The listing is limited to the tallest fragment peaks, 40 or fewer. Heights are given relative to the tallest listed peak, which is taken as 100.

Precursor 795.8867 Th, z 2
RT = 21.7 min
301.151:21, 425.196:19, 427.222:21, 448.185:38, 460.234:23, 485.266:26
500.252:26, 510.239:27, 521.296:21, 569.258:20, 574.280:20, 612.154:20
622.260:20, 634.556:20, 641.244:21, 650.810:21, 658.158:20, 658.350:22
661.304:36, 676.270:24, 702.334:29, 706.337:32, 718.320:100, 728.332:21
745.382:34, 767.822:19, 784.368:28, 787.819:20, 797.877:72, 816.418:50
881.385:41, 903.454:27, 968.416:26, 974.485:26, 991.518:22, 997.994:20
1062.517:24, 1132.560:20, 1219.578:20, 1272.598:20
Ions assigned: y6 = 658.350 | y7 +S = 745.382 | y8 +A = 816.418 | y9 +S = 903.454 | y10 +A = 974.485 | y12 +AS = 1132.560 | y13 +S = 1219.578 | b3 +NSV = 301.151 | y14-18 = 1272.598
Top hit: NSVASASASASATPVDR
ID confidence: firm
Other candidates: none found
Mods: none | Elemental formula: C63H107N21O27 | Mass error: -3.6 ppm | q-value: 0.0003 | Neutral mass: 1589.759 Da | Residues the ladder does not order: N1-V3, A6-S7, A12-R17
Probably mixed in: GGGGGGYGSGGSSYGSGGGSYGSGGGGGGGR (3+), giving y9 = 661.304 | y10 = 718.320 | y11 = 881.385 | y12 = 968.416

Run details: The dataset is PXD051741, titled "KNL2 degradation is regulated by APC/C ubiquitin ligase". In terms of species, the sample is from Arabidopsis thaliana. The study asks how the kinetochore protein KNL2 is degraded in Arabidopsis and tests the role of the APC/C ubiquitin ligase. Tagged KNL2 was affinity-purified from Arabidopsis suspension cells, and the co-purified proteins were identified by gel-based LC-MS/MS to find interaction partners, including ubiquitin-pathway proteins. The sample: extract: IgG bead affinity purification, in-gel tryptic digest. The proteins had been digested by trypsin. Run on maXis.